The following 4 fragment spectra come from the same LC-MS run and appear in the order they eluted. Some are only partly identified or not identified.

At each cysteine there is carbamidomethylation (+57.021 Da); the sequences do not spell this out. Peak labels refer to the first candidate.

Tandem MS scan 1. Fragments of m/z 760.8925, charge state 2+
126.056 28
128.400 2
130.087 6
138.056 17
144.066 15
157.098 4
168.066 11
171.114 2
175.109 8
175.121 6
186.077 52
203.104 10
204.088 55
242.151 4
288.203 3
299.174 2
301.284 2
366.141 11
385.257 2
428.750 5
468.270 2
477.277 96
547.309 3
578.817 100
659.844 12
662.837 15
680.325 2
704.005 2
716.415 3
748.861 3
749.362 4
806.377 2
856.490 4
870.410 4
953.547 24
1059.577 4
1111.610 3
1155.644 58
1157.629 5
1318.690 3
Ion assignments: 175.12 (y1); 288.20 (y2); 385.26 (y3); 856.49 (y8); 428.75 (y8(2+)); 953.55 (y9); 477.28 (y9(2+)); 203.10 (b2); 468.27 (y9-H2O(2+)); 175.11 (a2); 138.06 (ox HexNAc fragment); 144.07 (ox HexNAc fragment); 168.07 (ox HexNAc-2H2O); 186.08 (ox HexNAc-H2O); 204.09 (ox HexNAc); 366.14 (ox HexHexNAc); 1155.64 (Y0)
Call: TTPPTTATPIR + O-linked sugar of composition HexNAc1Hex1 (+365.132 Da) (site open) (fairly high)
Neutral mass: 1519.770 Da

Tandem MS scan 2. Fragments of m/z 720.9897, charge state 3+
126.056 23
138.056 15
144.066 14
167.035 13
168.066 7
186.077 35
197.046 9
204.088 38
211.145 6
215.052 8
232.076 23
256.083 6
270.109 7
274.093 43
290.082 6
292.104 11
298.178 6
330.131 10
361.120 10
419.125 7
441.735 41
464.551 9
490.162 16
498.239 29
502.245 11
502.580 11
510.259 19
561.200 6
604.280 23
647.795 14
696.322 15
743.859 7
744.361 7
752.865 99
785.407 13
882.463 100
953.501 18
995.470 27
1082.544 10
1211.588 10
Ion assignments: none
Call: unassigned
Neutral mass: 2159.947 Da

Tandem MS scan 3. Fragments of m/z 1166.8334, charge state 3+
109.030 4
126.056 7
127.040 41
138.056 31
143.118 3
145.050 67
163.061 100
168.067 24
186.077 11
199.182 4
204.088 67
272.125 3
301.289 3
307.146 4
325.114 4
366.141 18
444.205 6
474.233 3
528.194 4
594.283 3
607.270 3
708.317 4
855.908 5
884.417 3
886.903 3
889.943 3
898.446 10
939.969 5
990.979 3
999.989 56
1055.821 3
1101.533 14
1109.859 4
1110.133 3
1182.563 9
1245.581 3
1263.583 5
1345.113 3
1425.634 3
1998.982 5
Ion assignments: 307.15 (y2); 444.21 (y3); 607.27 (y4); 708.32 (y5); 199.18 (a2); 138.06 (ox HexNAc fragment); 168.07 (ox HexNAc-2H2O); 186.08 (ox HexNAc-H2O); 204.09 (ox HexNAc); 366.14 (ox HexHexNAc); 528.19 (ox Hex2HexNAc); 898.45 (Y0(2+)); 999.99 (Y1(2+)); 1101.53 (Y2(2+)); 1182.56 (Y3(2+)); 1263.58 (Y4(2+)); 1998.98 (Y1)
Call: LLANYASQNITYHCK plus an N-glycan near 1703 Da; its composition is open (fairly high)
Neutral mass: 3497.478 Da

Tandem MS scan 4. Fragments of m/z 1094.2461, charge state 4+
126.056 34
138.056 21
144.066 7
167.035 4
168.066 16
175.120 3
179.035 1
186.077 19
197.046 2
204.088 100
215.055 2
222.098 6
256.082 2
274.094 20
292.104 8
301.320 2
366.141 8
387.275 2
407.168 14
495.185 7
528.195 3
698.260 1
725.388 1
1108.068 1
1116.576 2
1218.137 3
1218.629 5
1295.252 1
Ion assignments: none
Call: none found
Neutral mass: 4372.955 Da

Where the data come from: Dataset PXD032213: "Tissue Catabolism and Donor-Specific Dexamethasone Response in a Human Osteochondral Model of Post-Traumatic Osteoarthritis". Organism: Homo sapiens. An ex vivo human osteochondral explant model of post-traumatic osteoarthritis was used to study how injury plus inflammatory cytokines, with or without dexamethasone, affect cartilage and bone catabolism, and to find biomarkers of disease and drug response. Explants from several donors were left untreated, given dexamethasone, injured and exposed to TNF-alpha/IL-6/sIL-6R, or injured plus cytokines plus dexamethasone for 21 days. Pooled culture medium and cartilage tissue were analysed by label-free proteomics. The sample: material: explant culture medium; clinical group: normal (Collins grade 0-1); treatment: no treatment; time: pooled medium days 3-21; medium: low-glucose phenol red-free DMEM. The protein sample was treated with trypsin for digestion. Fragmentation: HCD; instrument: Q Exactive HF-X.